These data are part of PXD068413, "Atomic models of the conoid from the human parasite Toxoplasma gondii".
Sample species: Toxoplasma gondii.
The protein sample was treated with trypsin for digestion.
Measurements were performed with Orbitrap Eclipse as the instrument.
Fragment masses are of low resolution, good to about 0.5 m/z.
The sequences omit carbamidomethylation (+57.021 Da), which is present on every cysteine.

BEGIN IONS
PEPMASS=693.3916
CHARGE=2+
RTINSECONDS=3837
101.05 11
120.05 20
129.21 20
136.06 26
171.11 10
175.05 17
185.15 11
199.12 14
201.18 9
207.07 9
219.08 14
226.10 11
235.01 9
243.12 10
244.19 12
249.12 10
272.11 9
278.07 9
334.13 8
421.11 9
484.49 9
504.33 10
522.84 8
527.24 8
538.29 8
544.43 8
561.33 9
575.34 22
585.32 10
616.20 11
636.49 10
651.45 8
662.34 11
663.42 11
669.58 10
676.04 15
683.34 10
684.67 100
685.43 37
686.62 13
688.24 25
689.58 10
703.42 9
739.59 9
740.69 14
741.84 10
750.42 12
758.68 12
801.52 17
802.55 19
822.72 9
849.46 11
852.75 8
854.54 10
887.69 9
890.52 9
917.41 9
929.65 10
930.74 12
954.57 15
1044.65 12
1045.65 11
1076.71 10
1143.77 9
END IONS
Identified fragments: 175.05 y1; 504.33 y4; 575.34 y5; 801.52 y7; 929.65 y8; 1044.65 y9; 522.84 y9++; 1143.77 y10; 243.12 b2; 585.32 b5; 244.19 y2-H2O; 226.10 b2-NH3; 101.05 a1; 854.54 a8; 684.67 precursor-H2O++
Ranked matches:
  QNVDKLLAELSR (confidence 99%)
Modifications: none | Calculated mass: 1384.7674 Da | Share of listed intensity explained: 31% | Bond coverage: 7 of 11 | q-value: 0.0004 | Precursor neutral mass: 1384.769 Da